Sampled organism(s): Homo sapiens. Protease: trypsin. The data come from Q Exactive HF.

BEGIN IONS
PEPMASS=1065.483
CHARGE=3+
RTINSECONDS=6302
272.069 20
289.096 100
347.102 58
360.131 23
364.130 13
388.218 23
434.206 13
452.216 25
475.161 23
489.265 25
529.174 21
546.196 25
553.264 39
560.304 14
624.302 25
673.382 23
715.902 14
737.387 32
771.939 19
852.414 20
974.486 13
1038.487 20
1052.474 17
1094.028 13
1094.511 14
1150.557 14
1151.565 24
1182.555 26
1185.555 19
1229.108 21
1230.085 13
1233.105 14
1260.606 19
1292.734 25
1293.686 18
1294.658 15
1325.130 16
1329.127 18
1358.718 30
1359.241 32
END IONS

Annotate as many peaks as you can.
289.096 [internal C[+57.0215]Q]; 347.102 [b3+]; 553.264 [y5+]; 737.387 [y7+]; 1182.555 [y19++]; 452.216 [y4+]; 546.196 [b5+]; 489.265 [y5-CH4SO+]; 624.302 [y6+]; 388.218 [y4-CH4SO+]; 475.161 [b4+]; 360.131 [internal C[+57.0215]QA]; 529.174 [b5-NH3+]; 852.414 [y8+]; 1038.487 [y9+]; 1260.606 [y21++]; 1185.555 [y10+]; 1052.474 [y17++]; 1325.130 [y22++]; 560.304 [y6-CH4SO+]; 1150.557 [y19-CH4SO++]; 434.206 [y4-H2O+]

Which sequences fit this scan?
{"GEC[+57.0215]QAEGVLFFQGDREWFWDLATGTM[+15.9949]K": "99%"}

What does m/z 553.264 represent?
m/z 553.264, ion y5+, the last 5 residues (TGTMK), charge 1+.